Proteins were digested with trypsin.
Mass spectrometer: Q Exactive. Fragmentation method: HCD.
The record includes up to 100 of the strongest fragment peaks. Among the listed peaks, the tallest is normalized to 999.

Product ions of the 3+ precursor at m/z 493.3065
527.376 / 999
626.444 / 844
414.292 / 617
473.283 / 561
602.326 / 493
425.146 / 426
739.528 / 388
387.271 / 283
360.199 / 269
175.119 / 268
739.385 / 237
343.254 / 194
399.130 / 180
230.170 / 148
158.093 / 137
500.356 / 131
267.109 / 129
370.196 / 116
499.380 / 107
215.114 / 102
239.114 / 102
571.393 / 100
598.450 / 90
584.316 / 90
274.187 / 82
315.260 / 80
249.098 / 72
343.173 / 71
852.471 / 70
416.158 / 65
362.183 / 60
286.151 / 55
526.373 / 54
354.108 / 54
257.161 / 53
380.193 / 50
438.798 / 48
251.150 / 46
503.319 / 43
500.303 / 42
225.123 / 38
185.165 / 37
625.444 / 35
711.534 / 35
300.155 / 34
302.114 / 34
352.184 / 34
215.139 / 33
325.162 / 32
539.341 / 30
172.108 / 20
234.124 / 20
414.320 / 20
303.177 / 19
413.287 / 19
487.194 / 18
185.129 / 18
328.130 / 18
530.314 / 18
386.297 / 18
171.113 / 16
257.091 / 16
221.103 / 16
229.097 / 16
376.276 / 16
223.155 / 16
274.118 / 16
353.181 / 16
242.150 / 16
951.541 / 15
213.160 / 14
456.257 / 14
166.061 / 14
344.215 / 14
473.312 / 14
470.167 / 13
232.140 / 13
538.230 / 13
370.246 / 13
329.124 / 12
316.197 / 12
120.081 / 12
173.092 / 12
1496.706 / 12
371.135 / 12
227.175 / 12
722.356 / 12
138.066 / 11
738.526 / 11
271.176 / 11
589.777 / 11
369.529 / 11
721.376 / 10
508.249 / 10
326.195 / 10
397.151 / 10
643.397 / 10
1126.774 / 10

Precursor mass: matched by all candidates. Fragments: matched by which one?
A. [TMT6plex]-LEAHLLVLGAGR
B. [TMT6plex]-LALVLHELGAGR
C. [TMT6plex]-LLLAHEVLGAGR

B

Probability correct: 99%
Interpreted peaks: y1-17 at 158.093 | internal LG at 171.113 | y1 at 175.119 | internal AL at 185.129 | internal LV-28 at 185.165 | internal LV at 213.160 | y2-17 at 215.114 | internal LH-28 at 223.155 | whole tag at 230.170 | y2 at 232.140 | internal HE-28 at 239.114 | internal LGA at 242.150 | internal HE-18 at 249.098 | internal LH at 251.150 | internal HE at 267.109 | y3-17 at 286.151 | internal ELG at 300.155 | y3 at 303.177 | a1 at 315.260 | y4-17 at 343.173 | b1 at 343.254 | y4 at 360.199 | internal LHE-18 at 362.183 | y7(2+) at 370.196 | internal LHE at 380.193 | a2 at 386.297 | b2 at 414.292 | b6(2+) at 438.798 | y5-17 at 456.257 | y5 at 473.283 | a3 at 499.380 | b7(2+) at 503.319 | b3 at 527.376 | y6-18 at 584.316 | a4 at 598.450 | y6 at 602.326 | b4 at 626.444 | b11-18(2+) at 643.397 | a5 at 711.534 | y7-18 at 721.376 | y7-17 at 722.356 | y7 at 739.385 | b5 at 739.528 | y8 at 852.471 | y9 at 951.541